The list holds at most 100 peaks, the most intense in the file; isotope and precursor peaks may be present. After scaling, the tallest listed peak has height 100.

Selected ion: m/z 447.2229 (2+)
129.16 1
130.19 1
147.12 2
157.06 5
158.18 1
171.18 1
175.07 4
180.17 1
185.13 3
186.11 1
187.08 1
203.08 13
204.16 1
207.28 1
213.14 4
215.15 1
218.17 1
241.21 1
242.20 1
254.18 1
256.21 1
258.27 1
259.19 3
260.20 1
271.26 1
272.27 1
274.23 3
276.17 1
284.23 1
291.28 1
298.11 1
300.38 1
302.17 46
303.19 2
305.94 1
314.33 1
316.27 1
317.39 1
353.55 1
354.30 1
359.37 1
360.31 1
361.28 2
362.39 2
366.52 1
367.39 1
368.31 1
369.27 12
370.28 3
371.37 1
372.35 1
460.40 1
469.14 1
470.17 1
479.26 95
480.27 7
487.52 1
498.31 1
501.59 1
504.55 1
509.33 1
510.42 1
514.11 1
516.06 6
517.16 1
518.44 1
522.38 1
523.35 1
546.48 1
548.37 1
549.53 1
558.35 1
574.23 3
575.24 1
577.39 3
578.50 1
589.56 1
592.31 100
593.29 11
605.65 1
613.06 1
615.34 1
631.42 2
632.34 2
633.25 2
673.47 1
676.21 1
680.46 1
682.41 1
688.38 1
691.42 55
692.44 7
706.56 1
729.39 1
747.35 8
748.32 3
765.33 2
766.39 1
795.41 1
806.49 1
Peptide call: SDVITC(+57.02)AK [confident, 99%]
Chemical formula: C36H64N10O14S
Theoretical neutral mass: 892.4324 Da
Share of listed intensity explained: 75%
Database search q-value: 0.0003
Taxon: Bdellovibrio bacteriovorus
Precursor neutral mass: 892.431 Da
Assignments:
  147.12 y1+
  175.07 a2+
  185.13 b2-H2O+
  203.08 b2+
  274.23 a3+
  302.17 b3+
  479.26 y4+
  480.27 y4+ 13C
  574.23 y5-H2O+
  575.24 y5-H2O+ 13C
  592.31 y5+
  593.29 y5+ 13C
  691.42 y6+
  692.44 y6+ 13C
  747.35 b7+
  748.32 b7+ 13C

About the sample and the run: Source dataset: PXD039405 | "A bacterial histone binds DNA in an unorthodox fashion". Sample details: organism: Bdellovibrio bacteriovorus; material: cells; extract: sucrose gradient top fraction (soluble cytosolic proteins); method: LTQ Orbitrap Velos, CID, 120 min stepped gradient. Protease: trypsin. Peptide fragmentation: CID. Low-resolution MS/MS; allow 0.5 m/z on fragment masses.